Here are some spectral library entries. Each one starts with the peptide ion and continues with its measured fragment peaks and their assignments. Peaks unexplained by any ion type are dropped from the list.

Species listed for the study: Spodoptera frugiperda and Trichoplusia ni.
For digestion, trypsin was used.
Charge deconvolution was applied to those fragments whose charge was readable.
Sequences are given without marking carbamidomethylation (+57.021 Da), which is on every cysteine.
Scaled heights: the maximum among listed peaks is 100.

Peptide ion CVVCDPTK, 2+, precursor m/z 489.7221
mz[818.41] = 5 = y(7)
mz[719.34] = 31 = y(6)
mz[620.27] = 17 = y(5)
mz[460.24] = 8 = y(4)
mz[375.13] = 7 = int VCD
mz[359.17] = 3 = b(3)
mz[345.21] = 64 = y(3)
mz[327.20] = 8 = y(3)-H2O
mz[276.06] = 7 = int CD
mz[260.11] = 22 = b(2)
mz[248.16] = 11 = y(2)
mz[232.11] = 100 = a(2)
mz[230.15] = 3 = y(2)-H2O
mz[213.09] = 4 = int DP
mz[199.11] = 8 = int PT
mz[171.11] = 6 = int PT-CO
mz[147.11] = 21 = y(1)
mz[133.04] = 23 = a(1)
mz[130.09] = 11 = y(1)-NH3
mz[129.10] = 28 = y(1)-H2O
Confidence in the match: confident

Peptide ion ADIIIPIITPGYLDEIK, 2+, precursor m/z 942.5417
mz[1358.75] = 35 = y(12)
mz[1148.62] = 9 = y(10)
mz[1035.53] = 11 = y(9)
mz[934.49] = 35 = y(8)
mz[837.43] = 3 = y(7)
mz[675.30] = 6 = int PGYLDE
mz[617.35] = 4 = y(5)
mz[546.26] = 9 = int PGYLD
mz[526.32] = 3 = b(5)
mz[504.26] = 3 = y(4)
mz[498.33] = 2 = a(5)
mz[431.23] = 4 = int PGYL
mz[413.24] = 42 = b(4)
mz[395.23] = 5 = b(4)-H2O
mz[385.24] = 22 = a(4)
mz[342.20] = 4 = int DII
mz[324.23] = 8 = int IIP
mz[318.14] = 4 = int PGY
mz[300.15] = 100 = b(3)
mz[282.14] = 21 = b(3)-H2O
mz[272.16] = 10 = a(3)
mz[229.12] = 5 = int DI
mz[227.17] = 8 = int II
mz[211.14] = 15 = int IP
mz[201.12] = 7 = int DI-CO
mz[199.18] = 8 = int II-CO
mz[199.11] = 6 = int TP
mz[187.07] = 3 = b(2)
mz[183.15] = 13 = int IP-CO
mz[181.10] = 4 = int TP-H2O
mz[171.11] = 3 = int TP-CO
mz[147.11] = 2 = y(1)
mz[136.08] = 3 = Y immonium
Confidence in the match: confident

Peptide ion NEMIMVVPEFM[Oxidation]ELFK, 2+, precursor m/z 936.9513
mz[1321.68] = 14 = y(11)-CH4SO
mz[1190.64] = 6 = y(10)-CH4SO
mz[1155.58] = 12 = y(9)
mz[1091.57] = 18 = y(9)-CH4SO
mz[1056.50] = 44 = y(8)
mz[992.51] = 53 = y(8)-CH4SO
mz[830.41] = 5 = y(6)
mz[766.41] = 9 = y(6)-CH4SO
mz[763.33] = 10 = int PEFM[Oxidation]EL
mz[718.32] = 6 = b(6)
mz[650.25] = 12 = int PEFM[Oxidation]E
mz[619.25] = 9 = b(5)
mz[536.31] = 5 = y(4)
mz[488.22] = 31 = b(4)
mz[471.19] = 8 = b(4)-NH3
mz[375.13] = 100 = b(3)
mz[374.17] = 18 = int EMI
mz[358.11] = 10 = b(3)-NH3
mz[357.12] = 7 = b(3)-H2O
mz[347.14] = 10 = a(3)
mz[344.20] = 5 = int IMV
mz[294.18] = 6 = y(2)
mz[261.09] = 4 = int EM
mz[245.13] = 14 = int MI
mz[244.09] = 85 = b(2)
mz[231.12] = 5 = int MV
mz[227.10] = 9 = int PE
mz[226.08] = 11 = b(2)-H2O
mz[217.14] = 9 = int MI-CO
mz[216.10] = 17 = a(2)
mz[147.11] = 12 = y(1)
mz[130.09] = 5 = y(1)-NH3
mz[129.10] = 10 = y(1)-H2O
mz[120.08] = 13 = F immonium
Confidence in the match: confident

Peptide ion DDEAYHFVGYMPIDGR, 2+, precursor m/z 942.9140
mz[1884.81] = 10 = prec
mz[1454.69] = 5 = y(12)
mz[1328.53] = 3 = b(11)
mz[1291.63] = 43 = y(11)
mz[1197.48] = 6 = b(10)
mz[1154.57] = 70 = y(10)
mz[1034.43] = 6 = b(9)
mz[1007.50] = 66 = y(9)
mz[908.43] = 67 = y(8)
mz[878.33] = 20 = b(7)
mz[851.42] = 10 = y(7)
mz[850.34] = 7 = a(7)
mz[731.26] = 33 = b(6)
mz[703.27] = 16 = a(6)
mz[688.34] = 13 = y(6)
mz[594.20] = 7 = b(5)
mz[566.21] = 3 = a(5)
mz[557.30] = 27 = y(5)
mz[540.28] = 9 = y(5)-NH3
mz[448.20] = 9 = int YHF
mz[431.14] = 28 = b(4)
mz[413.13] = 5 = b(4)-H2O
mz[384.20] = 4 = int HFV
mz[372.17] = 6 = int AYH
mz[360.10] = 31 = b(3)
mz[347.17] = 6 = y(3)
mz[330.14] = 3 = y(3)-NH3
mz[326.17] = 5 = int PID
mz[316.11] = 4 = int DEA
mz[301.13] = 13 = int YH
mz[285.13] = 22 = int HF
mz[273.14] = 6 = int YH-CO
mz[257.14] = 15 = int HF-CO
mz[245.08] = 3 = int DE
mz[232.14] = 100 = y(2)
mz[231.06] = 19 = b(2)
mz[215.11] = 4 = y(2)-NH3
mz[211.14] = 3 = int PI
mz[203.07] = 4 = a(2)
mz[201.09] = 7 = int EA
mz[183.15] = 4 = int PI-CO
mz[175.12] = 11 = y(1)
mz[158.09] = 5 = y(1)-NH3
mz[136.08] = 11 = Y immonium
mz[120.08] = 10 = F immonium
mz[110.07] = 63 = H immonium
Confidence in the match: confident

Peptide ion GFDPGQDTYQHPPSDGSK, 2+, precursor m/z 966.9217
mz[1613.72] = 44 = y(15)
mz[1595.70] = 12 = y(15)-H2O
mz[1516.66] = 8 = y(14)
mz[1442.62] = 3 = y(13)-NH3
mz[1331.58] = 8 = y(12)
mz[1313.57] = 2 = y(12)-H2O
mz[1246.51] = 6 = b(11)
mz[1216.56] = 9 = y(11)
mz[1115.51] = 5 = y(10)
mz[952.45] = 2 = y(9)
mz[935.42] = 4 = y(9)-NH3
mz[824.39] = 12 = y(8)
mz[806.38] = 3 = y(8)-H2O
mz[687.33] = 100 = y(7)
mz[669.32] = 14 = y(7)-H2O
mz[602.26] = 2 = b(6)
mz[590.28] = 16 = y(6)
mz[572.26] = 3 = y(6)-H2O
mz[541.22] = 4 = int PPSDGS
mz[499.21] = 2 = int PGQDT
mz[493.22] = 4 = y(5)
mz[456.19] = 2 = b(5)-H2O
mz[406.19] = 4 = y(4)
mz[398.17] = 20 = int DPGQ
mz[397.17] = 6 = int PPSD
mz[320.12] = 6 = b(3)
mz[291.17] = 17 = y(3)
mz[283.14] = 12 = int PGQ
mz[270.11] = 2 = int DPG
Confidence in the match: confident

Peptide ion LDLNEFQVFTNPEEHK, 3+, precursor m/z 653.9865
mz[1375.66] = 8 = y(11)
mz[1228.59] = 6 = y(10)
mz[1211.57] = 9 = y(10)-NH3
mz[1210.57] = 6 = y(10)-H2O
mz[1100.54] = 25 = y(9)
mz[1001.47] = 47 = y(8)
mz[983.45] = 13 = y(8)-H2O
mz[860.41] = 5 = b(7)
mz[854.40] = 33 = y(7)
mz[837.37] = 5 = y(7)-NH3
mz[753.35] = 19 = y(6)
mz[736.33] = 7 = y(6)-NH3
mz[732.36] = 5 = b(6)
mz[639.31] = 71 = y(5)
mz[621.30] = 13 = y(5)-H2O
mz[585.29] = 10 = b(5)
mz[568.26] = 5 = b(5)-NH3
mz[519.22] = 5 = int NEFQ
mz[504.24] = 6 = int LNEF
mz[493.20] = 12 = int PEEH
mz[472.20] = 12 = int DLNE
mz[413.21] = 11 = y(3)
mz[405.18] = 6 = int EFQ
mz[395.20] = 11 = y(3)-H2O
mz[391.16] = 16 = int NEF
mz[387.17] = 11 = int EFQ-H2O
mz[375.20] = 6 = int FQV
mz[357.18] = 15 = int LNE
mz[356.15] = 9 = int PEE
mz[343.16] = 8 = int DLN
mz[284.17] = 31 = y(2)
mz[276.13] = 24 = int FQ
mz[267.11] = 9 = int EH
mz[266.16] = 17 = y(2)-H2O
mz[249.12] = 6 = int FT
mz[249.10] = 5 = int EH-H2O
mz[244.09] = 28 = int NE
mz[231.11] = 8 = int FT-H2O
mz[229.12] = 40 = b(2)
mz[228.13] = 19 = int LN
mz[226.08] = 8 = int NE-H2O
mz[216.10] = 12 = int TN
mz[211.11] = 6 = b(2)-H2O
mz[201.12] = 42 = a(2)
mz[200.14] = 7 = int LN-CO
mz[147.11] = 8 = y(1)
mz[130.09] = 5 = y(1)-NH3
mz[129.10] = 7 = y(1)-H2O
mz[120.08] = 100 = F immonium
mz[110.07] = 15 = H immonium
Confidence in the match: confident